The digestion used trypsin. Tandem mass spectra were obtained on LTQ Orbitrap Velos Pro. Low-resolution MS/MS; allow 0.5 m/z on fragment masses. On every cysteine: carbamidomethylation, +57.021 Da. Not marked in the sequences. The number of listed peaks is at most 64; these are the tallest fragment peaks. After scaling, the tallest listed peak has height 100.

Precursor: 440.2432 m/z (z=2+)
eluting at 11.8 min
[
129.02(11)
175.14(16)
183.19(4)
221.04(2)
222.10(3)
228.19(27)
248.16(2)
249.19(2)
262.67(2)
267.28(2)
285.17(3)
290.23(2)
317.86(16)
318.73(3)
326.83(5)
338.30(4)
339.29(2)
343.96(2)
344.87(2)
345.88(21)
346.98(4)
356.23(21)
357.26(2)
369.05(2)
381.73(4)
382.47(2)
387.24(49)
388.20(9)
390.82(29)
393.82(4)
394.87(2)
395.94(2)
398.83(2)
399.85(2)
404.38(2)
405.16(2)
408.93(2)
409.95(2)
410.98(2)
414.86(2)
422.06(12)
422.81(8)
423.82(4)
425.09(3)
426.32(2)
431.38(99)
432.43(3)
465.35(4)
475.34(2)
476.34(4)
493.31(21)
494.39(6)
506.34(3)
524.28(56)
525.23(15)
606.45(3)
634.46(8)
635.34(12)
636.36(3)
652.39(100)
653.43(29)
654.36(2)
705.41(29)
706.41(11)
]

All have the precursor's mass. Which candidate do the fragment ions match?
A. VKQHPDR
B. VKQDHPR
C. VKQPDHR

A, that is, VKQHPDR.

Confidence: 99%
Assignments:
652.39 y5
431.38 precursor-H2O²⁺
524.28 y4
387.24 y3
705.41 b6
390.82 y6²⁺
653.43 y5 13C
228.19 b2
356.23 b3
493.31 b4
317.86 y5-H2O²⁺
175.14 y1
525.23 y4 13C
635.34 y5-NH3
706.41 b6 13C
388.20 y3 13C
494.39 b4 13C
476.34 b4-NH3
338.30 b3-H2O
465.35 a4
506.34 y4-H2O
636.36 y5-NH3 13C
357.26 b3 13C